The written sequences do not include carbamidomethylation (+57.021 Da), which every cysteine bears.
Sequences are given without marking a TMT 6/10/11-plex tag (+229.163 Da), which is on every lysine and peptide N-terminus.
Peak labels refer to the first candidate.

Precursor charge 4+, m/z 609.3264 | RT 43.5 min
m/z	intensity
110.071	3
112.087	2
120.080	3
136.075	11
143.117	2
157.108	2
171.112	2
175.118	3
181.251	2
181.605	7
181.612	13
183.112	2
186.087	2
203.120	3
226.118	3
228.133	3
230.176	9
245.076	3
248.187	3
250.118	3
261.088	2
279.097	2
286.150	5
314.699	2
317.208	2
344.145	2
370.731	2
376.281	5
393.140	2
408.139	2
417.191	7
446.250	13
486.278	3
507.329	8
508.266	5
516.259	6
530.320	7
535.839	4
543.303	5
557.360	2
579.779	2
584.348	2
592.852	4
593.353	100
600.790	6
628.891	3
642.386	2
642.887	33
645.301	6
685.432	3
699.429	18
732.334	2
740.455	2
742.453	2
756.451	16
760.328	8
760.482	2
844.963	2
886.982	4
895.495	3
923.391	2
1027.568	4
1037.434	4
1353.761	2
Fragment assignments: 112.087 is immonium R-NH3 | 136.075 is immonium Y | 157.108 is y_1-H2O | 175.118 is y_1 | 228.133 is int. LN | 245.076 is int. DE | 250.118 is y_4-NH3++ | 279.097 is int. YD | 286.150 is y_2 | 317.208 is b_1 | 344.145 is int. DEV | 393.140 is int. NYD | 417.191 is y_3 | 446.250 is b_2 | 507.329 is b_5++ | 516.259 is y_4 | 530.320 is int. KGD | 535.839 is b_6++ | 543.303 is b_3 | 584.348 is b_7-H2O++ | 593.353 is b_7++ | 642.887 is b_8++ | 645.301 is y_5 | 699.429 is b_9++ | 740.455 is int. PIKGD | 756.451 is b_10++ | 760.328 is y_6 | 886.982 is b_12-NH3++ | 895.495 is b_12++ | 923.391 is y_7 | 1037.434 is y_8
Proposed peptide: SEPIKGDVLNYDEVME[Dehydrated]R
Probability correct: 85%
Runners-up: none close
PTMs: dehydration on E16; Precursor error: +6.1 ppm; Precursor neutral mass: 2433.276 Da; Order not shown by the fragments: I4-K5

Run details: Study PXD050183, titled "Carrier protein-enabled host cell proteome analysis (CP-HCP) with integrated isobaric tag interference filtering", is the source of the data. organism=Escherichia coli. Sample conditions: strain: DH5-alpha; material: cell lysate digest; medium: LB broth. Digested with trypsin. Instrument: Orbitrap Fusion (fragmentation by HCD).